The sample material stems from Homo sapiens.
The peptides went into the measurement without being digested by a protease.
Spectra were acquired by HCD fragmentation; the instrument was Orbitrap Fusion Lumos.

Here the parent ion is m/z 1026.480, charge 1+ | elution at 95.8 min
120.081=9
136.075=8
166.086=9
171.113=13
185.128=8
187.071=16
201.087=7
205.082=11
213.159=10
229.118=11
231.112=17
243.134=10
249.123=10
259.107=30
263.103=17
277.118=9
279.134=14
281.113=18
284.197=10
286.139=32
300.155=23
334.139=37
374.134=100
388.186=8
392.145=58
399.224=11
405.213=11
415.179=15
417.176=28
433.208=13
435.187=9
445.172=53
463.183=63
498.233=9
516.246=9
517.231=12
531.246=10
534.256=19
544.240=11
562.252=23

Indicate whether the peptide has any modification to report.
Negative.

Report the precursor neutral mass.
Using (m/z − 1.00728) × 1, the mass is 1025.473 Da.

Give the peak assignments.
166.086 (y1 +F), 281.113 (y2 +D), 277.118 (b2 +EF), 392.145 (b3 +D), 463.183 (b4 +A), 562.252 (b5 +V), 263.103 (y2-H2O), 334.139 (y3-H2O), 445.172 (b4-H2O), 544.240 (b5-H2O), 249.123 (a2), 435.187 (a4), 534.256 (a5), 284.197 (int. AVL), 286.139 (int. DAV), 300.155 (int. LAD), 399.224 (int. DAVL), 433.208 (int. FDAV), 120.081 (imm. F)

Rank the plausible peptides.
EFDAVLADF
Conf.: very strong, 99%

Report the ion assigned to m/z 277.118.
It is b2 at m/z 277.118: the first 2 residues (EF), charge 1+.